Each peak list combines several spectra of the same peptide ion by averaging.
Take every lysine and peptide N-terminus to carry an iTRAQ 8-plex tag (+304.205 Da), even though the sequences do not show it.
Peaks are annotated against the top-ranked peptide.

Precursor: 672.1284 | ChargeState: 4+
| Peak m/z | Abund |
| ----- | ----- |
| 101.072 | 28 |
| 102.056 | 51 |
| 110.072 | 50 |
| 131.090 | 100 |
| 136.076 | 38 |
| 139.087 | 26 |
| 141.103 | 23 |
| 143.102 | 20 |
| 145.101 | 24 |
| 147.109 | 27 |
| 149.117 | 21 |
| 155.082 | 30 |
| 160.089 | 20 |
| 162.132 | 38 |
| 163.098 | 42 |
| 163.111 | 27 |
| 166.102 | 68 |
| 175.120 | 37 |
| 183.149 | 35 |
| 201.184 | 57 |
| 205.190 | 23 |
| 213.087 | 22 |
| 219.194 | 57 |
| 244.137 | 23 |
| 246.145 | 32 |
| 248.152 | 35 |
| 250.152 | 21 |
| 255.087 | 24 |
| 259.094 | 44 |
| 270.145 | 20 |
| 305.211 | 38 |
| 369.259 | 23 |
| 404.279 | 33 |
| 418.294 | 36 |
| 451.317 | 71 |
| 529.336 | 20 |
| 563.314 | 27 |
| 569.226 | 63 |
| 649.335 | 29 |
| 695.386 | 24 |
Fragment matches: 451.317 (y1 +K), 695.386 (y3 +DE), 418.294 (b1 +L), 563.314 (b8^2), 649.335 (b10^2 +N[+0.9840]G), 102.056 (imm. E), 110.072 (imm. H), 305.211 (cleaved tag)
Peptide call: LHIGDGLDN[+0.9840]GVTIGPLIDEK
How sure: 0.90
PTMs: deamidation on N9
Formula: C105[13C]14H197N29[15N]2O38
Intensity explained: 23%
Backbone bonds with an ion: 5 of 19
Organism: Escherichia coli
Order not fixed by the main ion series: H2-D8, N9-G10, V11-I17, D18-E19

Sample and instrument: Species sampled: Escherichia coli. Acquired with HCD fragmentation.